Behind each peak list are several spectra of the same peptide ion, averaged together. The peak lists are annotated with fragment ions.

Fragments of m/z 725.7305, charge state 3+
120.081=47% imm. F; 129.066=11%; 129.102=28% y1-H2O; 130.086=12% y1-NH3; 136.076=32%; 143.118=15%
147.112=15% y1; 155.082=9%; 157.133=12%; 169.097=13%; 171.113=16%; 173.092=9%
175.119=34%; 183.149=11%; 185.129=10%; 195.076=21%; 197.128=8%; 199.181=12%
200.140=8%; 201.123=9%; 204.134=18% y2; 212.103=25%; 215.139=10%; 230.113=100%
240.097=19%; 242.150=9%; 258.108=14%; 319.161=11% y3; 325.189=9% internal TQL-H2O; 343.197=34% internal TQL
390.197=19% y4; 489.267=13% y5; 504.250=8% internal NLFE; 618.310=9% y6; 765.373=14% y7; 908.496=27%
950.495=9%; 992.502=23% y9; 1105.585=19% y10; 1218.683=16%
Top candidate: TSKTPGRTQLINLFEVADGK
Confidence: firm, 99%
Molecular formula: C95H159N27O31
Calculated mass: 2174.1695 Da
Intensity explained: 38%
Cleavages seen: 9 of 19
Source protein: Probable GTP-binding protein EngB (engB, P0A6P7)
Order not fixed by the main ion series: T1-L10, N12-L13

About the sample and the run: The origin of the sample is Escherichia coli. The peptide ions were fragmented by HCD.